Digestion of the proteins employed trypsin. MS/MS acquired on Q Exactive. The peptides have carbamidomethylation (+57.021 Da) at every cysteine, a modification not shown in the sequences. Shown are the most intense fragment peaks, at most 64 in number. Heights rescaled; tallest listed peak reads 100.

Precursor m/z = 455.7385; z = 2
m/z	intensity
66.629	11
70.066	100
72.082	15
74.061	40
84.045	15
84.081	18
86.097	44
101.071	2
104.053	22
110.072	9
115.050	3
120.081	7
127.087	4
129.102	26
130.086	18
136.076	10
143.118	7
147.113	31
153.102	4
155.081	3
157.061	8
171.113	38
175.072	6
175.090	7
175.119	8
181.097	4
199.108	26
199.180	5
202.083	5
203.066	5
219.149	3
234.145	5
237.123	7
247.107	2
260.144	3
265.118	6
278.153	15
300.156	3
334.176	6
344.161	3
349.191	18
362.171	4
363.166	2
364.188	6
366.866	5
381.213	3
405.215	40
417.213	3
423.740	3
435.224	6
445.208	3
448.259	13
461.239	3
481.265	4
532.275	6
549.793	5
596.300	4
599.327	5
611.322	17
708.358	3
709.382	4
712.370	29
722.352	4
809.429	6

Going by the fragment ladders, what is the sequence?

The precursor at m/z 455.7385, charge 2+, has a neutral mass of 909.462 Da.

y series, read from the C-terminus, beginning at water plus a proton (19.018):
y1 147.113: +128.095 = K
y2 278.153: +131.040 = M
y3 349.191: +71.038 = A
y4 448.259: +99.068 = V
y5 611.322: +163.063 = Y
y6 712.370: +101.048 = T
y7 809.429: +97.059 = P
Gap from the last y ion to MH+: 101.04 = T

The b ions, taken from the N-terminus, build up from a proton (1.007):
b2 199.108: +198.101 = possibly P + T
b3 300.156: +101.048 = T

Spectrum assigned to TPTYVAMK (calc. 909.463 Da).

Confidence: 0.99
Assigned peaks: 70.066 (P immonium), 74.061 (a1), 405.215 (y7 2+), 171.113 (a2), 147.113 (y1), 712.370 (y6), 129.102 (y1-H2O), 199.108 (b2), 104.053 (M immonium), 349.191 (y3), 130.086 (y1-NH3), 84.081 (K-NH3 immonium), 611.322 (y5), 72.082 (V immonium), 278.153 (y2), 448.259 (y4), 136.076 (Y immonium), 237.123 (int(TY-CO)), 364.188 (int(TYV)), 532.275 (int(PTYVA)), 435.224 (int(TYVA)), 265.118 (int(TY)), 809.429 (y7), 334.176 (int(YVA)), 362.171 (int(PTY)), 181.097 (b2-H2O), 461.239 (int(PTYV)), 445.208 (b4-H2O), 260.144 (y2-H2O), 344.161 (int(PTY-H2O)), 300.156 (b3), 247.107 (int(TY-H2O))